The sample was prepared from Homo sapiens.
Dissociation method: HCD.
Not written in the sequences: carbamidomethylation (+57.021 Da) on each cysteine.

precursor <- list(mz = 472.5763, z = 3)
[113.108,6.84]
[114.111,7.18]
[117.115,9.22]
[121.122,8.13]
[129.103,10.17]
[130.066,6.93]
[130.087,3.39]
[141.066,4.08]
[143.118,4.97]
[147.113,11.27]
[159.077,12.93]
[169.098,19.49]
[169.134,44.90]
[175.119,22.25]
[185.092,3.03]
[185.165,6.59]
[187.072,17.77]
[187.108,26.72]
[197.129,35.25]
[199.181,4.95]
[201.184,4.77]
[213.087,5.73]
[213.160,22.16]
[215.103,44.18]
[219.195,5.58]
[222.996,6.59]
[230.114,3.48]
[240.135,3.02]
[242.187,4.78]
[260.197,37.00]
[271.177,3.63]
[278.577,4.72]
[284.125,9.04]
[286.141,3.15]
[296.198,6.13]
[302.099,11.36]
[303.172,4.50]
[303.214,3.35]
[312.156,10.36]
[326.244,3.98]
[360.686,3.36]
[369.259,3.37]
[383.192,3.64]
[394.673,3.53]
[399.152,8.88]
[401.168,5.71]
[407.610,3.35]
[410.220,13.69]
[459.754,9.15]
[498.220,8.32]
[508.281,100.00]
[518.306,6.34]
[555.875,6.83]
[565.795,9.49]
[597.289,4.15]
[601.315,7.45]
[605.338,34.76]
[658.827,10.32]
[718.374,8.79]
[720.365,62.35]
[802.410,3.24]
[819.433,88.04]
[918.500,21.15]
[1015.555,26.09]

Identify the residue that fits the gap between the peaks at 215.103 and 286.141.
Delta = 71.038; match: alanine (A) (residue mass 71.037).

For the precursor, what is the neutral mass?
From (m/z − 1.00728) × 3 we get 1414.707 Da.

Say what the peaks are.
175.119 (y1+), 303.214 (y2+), 518.306 (y4+), 605.338 (y5+), 303.172 (y5++), 720.365 (y6+), 360.686 (y6++), 819.433 (y7+), 410.220 (y7++), 918.500 (y8+), 459.754 (y8++), 1015.555 (y9+), 508.281 (y9++), 565.795 (y10++), 601.315 (y11++), 658.827 (y12++), 215.103 (b2+), 286.141 (b3+), 401.168 (b4+), 498.220 (b5+), 597.289 (b6+), 802.410 (y7-NH3+), 187.108 (a2+), 159.077 (internal-DA-CO), 169.134 (internal-PV-CO), 185.092 (internal-DP-CO), 187.072 (internal-DA), 197.129 (internal-PV), 213.087 (internal-DP), 284.125 (internal-ADP), 296.198 (internal-PVV), 302.099 (internal-DAD), 312.156 (internal-DPV), 383.192 (internal-ADPV), 399.152 (internal-DADP)

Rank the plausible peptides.
VDADPVVDSSQKR
Reliability: 99%

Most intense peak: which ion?
You are looking at y9++ at m/z 508.281, which corresponds to the last 9 residues (PVVDSSQKR), charge 2+.